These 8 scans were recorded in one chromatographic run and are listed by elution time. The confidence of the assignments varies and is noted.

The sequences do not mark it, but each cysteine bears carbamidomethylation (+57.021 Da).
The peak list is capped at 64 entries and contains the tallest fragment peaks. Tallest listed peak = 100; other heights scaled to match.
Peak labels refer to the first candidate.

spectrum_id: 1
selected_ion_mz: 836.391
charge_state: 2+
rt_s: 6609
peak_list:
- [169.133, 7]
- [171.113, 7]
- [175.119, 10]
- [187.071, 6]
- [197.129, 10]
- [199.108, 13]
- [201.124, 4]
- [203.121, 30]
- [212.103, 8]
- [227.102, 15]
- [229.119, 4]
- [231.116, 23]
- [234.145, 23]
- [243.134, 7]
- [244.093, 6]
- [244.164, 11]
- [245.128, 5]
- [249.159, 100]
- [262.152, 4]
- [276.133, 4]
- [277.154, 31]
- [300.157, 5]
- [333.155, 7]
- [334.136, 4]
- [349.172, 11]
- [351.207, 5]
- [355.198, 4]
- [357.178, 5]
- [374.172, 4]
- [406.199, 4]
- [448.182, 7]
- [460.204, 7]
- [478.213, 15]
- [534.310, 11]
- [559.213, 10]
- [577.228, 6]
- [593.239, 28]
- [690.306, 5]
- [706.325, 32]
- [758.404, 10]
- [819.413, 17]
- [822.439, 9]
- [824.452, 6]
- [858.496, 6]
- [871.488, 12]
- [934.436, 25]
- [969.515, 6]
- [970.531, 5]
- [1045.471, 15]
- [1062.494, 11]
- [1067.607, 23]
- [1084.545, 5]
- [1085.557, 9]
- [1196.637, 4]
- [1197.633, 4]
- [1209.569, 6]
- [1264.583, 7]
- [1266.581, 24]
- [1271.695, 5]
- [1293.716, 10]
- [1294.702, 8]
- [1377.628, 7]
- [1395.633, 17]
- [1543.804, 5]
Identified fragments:
* 234.145 = y2+ +SK
* 349.172 = y3+ +D
* 478.213 = y4+ +E
* 593.239 = y5+ +D
* 706.325 = y6+ +L
* 819.413 = y7+ +I
* 934.436 = y8+ +D
* 1062.494 = y9+ +Q
* 1209.569 = y10+ +F
* 1266.581 = y11+ +G
* 1395.633 = y12+ +E
* 277.154 = b2+ +YL
* 406.199 = b3+ +E
* 460.204 = y4-H2O+
* 1045.471 = y9-NH3+
* 1377.628 = y12-H2O+
* 249.159 = a2+
* 187.071 = int EG
* 201.124 = int DI-CO
* 229.119 = int DI
* 243.134 = int LE
* 244.093 = int QD
* 276.133 = int FQ
* 300.157 = int LEG
* 333.155 = int GFQ
* 357.178 = int QDI
* 448.182 = int GFQD
Candidate peptides:
* YLEGFQDILDEDSK	firm, 99%

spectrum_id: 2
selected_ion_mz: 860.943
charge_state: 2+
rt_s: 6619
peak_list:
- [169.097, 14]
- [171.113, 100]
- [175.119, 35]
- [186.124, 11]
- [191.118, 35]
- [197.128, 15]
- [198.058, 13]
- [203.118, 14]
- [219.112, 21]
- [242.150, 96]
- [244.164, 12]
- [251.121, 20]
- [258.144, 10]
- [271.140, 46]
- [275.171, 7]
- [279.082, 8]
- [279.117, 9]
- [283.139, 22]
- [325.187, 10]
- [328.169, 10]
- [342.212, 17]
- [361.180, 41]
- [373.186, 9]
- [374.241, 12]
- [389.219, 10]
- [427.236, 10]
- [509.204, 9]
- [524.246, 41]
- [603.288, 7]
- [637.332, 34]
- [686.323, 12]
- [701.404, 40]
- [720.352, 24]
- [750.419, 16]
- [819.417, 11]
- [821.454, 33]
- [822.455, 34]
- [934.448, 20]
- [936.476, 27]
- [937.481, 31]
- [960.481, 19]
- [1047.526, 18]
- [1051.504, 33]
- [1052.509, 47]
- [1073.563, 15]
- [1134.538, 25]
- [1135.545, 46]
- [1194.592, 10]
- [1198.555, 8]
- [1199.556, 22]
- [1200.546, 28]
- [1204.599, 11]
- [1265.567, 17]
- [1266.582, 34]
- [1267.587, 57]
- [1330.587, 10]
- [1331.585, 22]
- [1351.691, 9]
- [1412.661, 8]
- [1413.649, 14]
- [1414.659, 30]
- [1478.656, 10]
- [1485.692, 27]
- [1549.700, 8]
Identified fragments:
* 275.171 = y2+ +QK
* 374.241 = y3+ +V
* 701.404 = y6+ +PMV
* 960.481 = y9+ +GSD
* 1073.563 = y10+ +I
* 1204.599 = y11+ +M
* 1351.691 = y12+ +F
* 271.140 = b3+ +VGN
* 258.144 = y2-NH3+
Candidate peptides:
* VGNVFMIGSDPMVVQK	good, 90%

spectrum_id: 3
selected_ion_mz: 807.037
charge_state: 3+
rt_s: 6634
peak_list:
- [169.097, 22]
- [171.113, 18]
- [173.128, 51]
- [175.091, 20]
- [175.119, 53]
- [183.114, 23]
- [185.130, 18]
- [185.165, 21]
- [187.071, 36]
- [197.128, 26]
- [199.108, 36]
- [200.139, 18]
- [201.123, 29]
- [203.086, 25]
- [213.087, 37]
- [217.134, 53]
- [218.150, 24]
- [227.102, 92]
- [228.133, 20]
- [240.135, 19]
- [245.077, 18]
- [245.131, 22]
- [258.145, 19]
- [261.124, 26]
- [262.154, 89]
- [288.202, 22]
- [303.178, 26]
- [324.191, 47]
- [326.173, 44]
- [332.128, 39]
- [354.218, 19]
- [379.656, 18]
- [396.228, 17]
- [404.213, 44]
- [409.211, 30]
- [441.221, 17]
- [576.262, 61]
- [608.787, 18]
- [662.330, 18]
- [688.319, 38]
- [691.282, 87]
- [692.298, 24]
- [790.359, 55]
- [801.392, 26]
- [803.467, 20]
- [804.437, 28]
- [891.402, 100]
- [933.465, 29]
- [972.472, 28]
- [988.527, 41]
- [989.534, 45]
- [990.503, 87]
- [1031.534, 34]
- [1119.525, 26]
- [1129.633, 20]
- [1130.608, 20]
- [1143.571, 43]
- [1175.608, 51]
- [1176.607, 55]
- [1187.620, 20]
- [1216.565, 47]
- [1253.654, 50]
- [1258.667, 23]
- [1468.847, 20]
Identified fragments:
* 404.213 = y4+
* 576.262 = y6+ +GD
* 691.282 = y7+ +D
* 790.359 = y8+ +V
* 891.402 = y9+ +T
* 1119.525 = y11+ +EV
* 1216.565 = y12+ +P
* 608.787 = y12++
* 203.086 = b2+ +MA
* 332.128 = b3+ +E
* 688.319 = b6+ +LGW
* 801.392 = b7+ +I
* 258.145 = y2-H2O+
* 972.472 = y10-H2O+
* 175.091 = a2+
* 326.173 = int PEV
Candidate peptides:
* MAELGWIASDEPEVTVDGDGAEK	firm, 99%

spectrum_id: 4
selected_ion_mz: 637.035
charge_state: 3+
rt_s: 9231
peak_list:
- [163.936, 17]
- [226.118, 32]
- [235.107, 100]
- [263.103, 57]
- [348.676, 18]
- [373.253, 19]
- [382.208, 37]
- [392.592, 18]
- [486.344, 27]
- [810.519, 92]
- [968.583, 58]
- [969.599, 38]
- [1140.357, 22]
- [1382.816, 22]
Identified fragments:
* 373.253 = y3+ +VVR
* 486.344 = y4+ +L
* 810.519 = y7+ +PQV
* 968.583 = y9+ +SA
* 263.103 = b2+ +DF
* 235.107 = a2+
* 226.118 = int PQ
* 382.208 = int PVAN
Candidate peptides:
* DFAPVANLLSAPQVLVVR	good, 90%

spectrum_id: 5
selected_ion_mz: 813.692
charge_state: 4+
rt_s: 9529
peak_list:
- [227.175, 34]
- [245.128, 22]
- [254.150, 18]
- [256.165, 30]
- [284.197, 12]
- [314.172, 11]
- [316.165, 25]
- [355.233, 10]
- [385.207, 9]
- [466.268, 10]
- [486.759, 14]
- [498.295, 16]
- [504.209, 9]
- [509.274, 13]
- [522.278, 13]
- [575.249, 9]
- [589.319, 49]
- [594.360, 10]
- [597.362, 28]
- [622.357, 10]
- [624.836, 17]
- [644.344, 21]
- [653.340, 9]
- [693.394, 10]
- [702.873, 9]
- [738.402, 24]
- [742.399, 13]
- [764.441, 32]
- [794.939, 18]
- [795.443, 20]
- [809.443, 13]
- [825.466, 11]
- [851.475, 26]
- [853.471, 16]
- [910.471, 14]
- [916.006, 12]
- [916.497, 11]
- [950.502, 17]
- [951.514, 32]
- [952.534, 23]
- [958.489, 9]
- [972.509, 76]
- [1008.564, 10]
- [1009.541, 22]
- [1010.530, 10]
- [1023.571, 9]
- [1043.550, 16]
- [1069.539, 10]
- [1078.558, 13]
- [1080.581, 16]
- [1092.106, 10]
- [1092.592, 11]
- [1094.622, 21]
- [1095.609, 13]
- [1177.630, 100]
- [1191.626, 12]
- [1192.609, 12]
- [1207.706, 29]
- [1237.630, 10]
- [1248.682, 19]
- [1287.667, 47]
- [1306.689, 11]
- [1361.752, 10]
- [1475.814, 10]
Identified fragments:
* 742.399 = y6+
* 950.502 = y8+ +HA
* 1078.558 = y9+ +Q
* 1191.626 = y10+ +L
* 653.340 = y11++ +N
* 702.873 = y12++ +V
* 1475.814 = y13+ +A
* 738.402 = y13++
* 794.939 = y14++ +I
* 851.475 = y15++ +L
* 916.006 = y16++ +E
* 951.514 = y17++ +A
* 1092.106 = y20++ +PAI
* 385.207 = b4+
* 498.295 = b5+ +L
* 597.362 = b6+ +V
* 825.466 = b8+ +VE
* 1069.539 = b10+ +DE
* 1237.630 = b12+ +PA
* 809.443 = prec-NH3++++
* 256.165 = int AIA
* 284.197 = int IAV
* 314.172 = int IAE
* 795.443 = y14++ iso1
Candidate peptides:
* PSSILVVEDEPAIAELIAVNLQHAGHYPIR	firm, 99%

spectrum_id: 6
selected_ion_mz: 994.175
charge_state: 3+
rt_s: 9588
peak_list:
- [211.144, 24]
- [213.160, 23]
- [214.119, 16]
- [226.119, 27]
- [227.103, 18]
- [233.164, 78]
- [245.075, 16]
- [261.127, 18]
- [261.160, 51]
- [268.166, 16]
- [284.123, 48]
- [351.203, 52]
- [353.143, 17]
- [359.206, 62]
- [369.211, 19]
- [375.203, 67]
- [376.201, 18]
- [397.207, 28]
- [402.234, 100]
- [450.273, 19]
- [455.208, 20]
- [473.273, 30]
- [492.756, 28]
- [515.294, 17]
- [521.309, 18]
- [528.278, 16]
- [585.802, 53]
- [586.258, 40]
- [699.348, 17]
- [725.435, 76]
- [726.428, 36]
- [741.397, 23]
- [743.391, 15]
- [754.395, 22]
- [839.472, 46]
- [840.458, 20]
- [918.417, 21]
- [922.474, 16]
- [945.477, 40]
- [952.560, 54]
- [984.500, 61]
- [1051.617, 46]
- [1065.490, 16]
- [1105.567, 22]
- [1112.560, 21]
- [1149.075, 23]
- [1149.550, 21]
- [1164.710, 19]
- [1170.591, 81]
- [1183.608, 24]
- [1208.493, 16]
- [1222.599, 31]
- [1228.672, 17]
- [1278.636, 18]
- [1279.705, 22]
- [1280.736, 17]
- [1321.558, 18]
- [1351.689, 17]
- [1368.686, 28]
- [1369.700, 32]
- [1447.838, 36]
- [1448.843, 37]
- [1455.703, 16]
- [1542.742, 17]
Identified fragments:
* 359.206 = y3+ +PSR
* 515.294 = y5+ +GV
* 725.435 = y7+ +PL
* 839.472 = y8+ +N
* 952.560 = y9+ +L
* 1051.617 = y10+ +V
* 1164.710 = y11+ +I
* 1447.838 = y14+ +PAD
* 213.160 = b2+ +IV
* 1149.075 = y22-NH3++
* 268.166 = int PLG
* 284.123 = int PAD
* 397.207 = int PADI
* 586.258 = int PIEDM
* 1448.843 = y14+ iso1
Candidate peptides:
* IVPIEDMPYMADGTPADIVLNPLGVPSR	good, 90%
Likely co-fragmented peptide: TWMCLICGWIYDEAAGAPEDGIAPGTK (3+, m/z 994.79): y4+ 402.234, y5+ 473.273, y10+ 984.500, y12+ 1112.560

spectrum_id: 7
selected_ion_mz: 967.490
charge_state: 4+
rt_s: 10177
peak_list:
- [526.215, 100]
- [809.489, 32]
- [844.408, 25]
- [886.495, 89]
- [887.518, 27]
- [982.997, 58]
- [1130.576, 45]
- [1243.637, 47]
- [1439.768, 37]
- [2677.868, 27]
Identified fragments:
* 886.495 = y8+
* 1130.576 = y10+ +DE
* 1439.768 = y13+ +PVL
* 982.997 = y18++
* 1243.637 = b14+
* 526.215 = int PPDTD
Candidate peptides:
* ATLESELAAATAGGVTSLVCPPDTDPVLDEPGLVEMLK	tentative, 60%

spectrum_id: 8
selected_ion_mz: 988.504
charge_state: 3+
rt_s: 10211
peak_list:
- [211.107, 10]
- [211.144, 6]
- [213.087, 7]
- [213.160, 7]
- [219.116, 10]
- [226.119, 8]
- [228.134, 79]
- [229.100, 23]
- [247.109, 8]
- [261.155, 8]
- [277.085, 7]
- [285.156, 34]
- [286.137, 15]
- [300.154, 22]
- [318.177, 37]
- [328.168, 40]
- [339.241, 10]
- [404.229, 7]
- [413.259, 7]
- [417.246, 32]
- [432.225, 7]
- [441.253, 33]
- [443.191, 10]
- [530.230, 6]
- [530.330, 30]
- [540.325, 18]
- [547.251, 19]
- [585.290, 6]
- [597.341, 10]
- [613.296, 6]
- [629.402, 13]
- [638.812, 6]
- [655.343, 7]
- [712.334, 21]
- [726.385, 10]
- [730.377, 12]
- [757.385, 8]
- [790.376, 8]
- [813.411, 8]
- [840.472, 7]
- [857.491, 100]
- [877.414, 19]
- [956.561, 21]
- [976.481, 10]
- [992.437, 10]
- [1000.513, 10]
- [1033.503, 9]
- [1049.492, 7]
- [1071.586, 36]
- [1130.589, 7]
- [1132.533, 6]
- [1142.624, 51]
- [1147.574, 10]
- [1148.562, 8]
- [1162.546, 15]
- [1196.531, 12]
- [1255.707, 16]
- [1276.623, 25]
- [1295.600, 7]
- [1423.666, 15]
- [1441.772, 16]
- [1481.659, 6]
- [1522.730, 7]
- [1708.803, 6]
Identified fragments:
* 261.155 = y2+ +NK
* 318.177 = y3+ +G
* 417.246 = y4+ +V
* 530.330 = y5+ +L
* 629.402 = y6+ +V
* 857.491 = y8+ +PM
* 956.561 = y9+ +V
* 1071.586 = y10+ +D
* 1142.624 = y11+ +A
* 1255.707 = y12+ +I
* 1441.772 = y14+ +GE
* 228.134 = b2+ +NL
* 285.156 = b3+ +G
* 432.225 = b4+ +F
* 547.251 = b5+ +D
* 757.385 = b7+ +PL
* 1000.513 = b9+ +KD
* 1147.574 = b10+ +F
* 1276.623 = b11+ +E
* 638.812 = b11++
* 1423.666 = b12+ +M[Oxidation]
* 712.334 = b12++
* 1522.730 = b13+ +V
* 790.376 = b14++ +G
* 1708.803 = b15+ +E
* 840.472 = y8-NH3+
* 211.107 = b2-NH3+
* 530.230 = b5-NH3+
* 404.229 = a4+
* 211.144 = int PL
* 213.087 = int DP
* 213.160 = int VL
* 219.116 = int M[Oxidation]V-CO
* 229.100 = int PM
* 247.109 = int M[Oxidation]V
* 277.085 = int EM[Oxidation]
* 300.154 = int GEI
* 328.168 = int VPM
* 339.241 = int PLK
* 441.253 = int PMVL
* 540.325 = int PMVLV
* 597.341 = int PMVLVG
* 730.377 = int PLKDFE
Candidate peptides:
* NLGFDPLKDFEM[Oxidation]VGEIADVPMVLVGNK	firm, 99%

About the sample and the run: Taxonomy: Cupriavidus metallidurans CH34. Conditions of this sample: medium: Tris-buffered mineral salt medium with sodium gluconate. Digestion: trypsin. Instrument = Orbitrap Exploris 480; fragmentation = HCD.